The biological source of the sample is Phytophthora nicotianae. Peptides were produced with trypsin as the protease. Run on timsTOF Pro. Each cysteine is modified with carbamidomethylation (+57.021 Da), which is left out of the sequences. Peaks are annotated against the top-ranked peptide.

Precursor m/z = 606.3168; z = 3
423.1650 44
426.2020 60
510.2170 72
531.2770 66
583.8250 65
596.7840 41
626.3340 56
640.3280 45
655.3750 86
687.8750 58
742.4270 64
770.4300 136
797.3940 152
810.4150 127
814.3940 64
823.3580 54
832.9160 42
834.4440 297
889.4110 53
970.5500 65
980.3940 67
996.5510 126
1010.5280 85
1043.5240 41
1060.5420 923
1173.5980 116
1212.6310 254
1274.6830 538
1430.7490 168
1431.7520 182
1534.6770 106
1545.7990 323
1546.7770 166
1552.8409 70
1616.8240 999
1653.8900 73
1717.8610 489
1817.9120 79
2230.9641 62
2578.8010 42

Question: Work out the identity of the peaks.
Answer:
510.2170	y4
834.4440	y7 +PVK
1060.5420	y9 +PE
1173.5980	y10 +I
1274.6830	y11 +T
1430.7490	y13 +GV
1545.7990	y14 +D
1616.8240	y15 +A
1717.8610	y16 +T
1043.5240	y9-NH3
426.2020	b5-H2O
1431.7520	y13 isotope

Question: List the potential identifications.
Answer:
* VTADGVTIPEPVKM[Oxidation]DTK (99%)

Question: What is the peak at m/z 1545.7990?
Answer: m/z 1545.7990 is y14: the last 14 residues (DGVTIPEPVKMDTK), charge 1+.

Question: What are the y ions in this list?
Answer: y4, y7, y9, y10, y11, y13, y14, y15 and y16.

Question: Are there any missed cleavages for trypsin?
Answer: Count: 1. Location: after K13.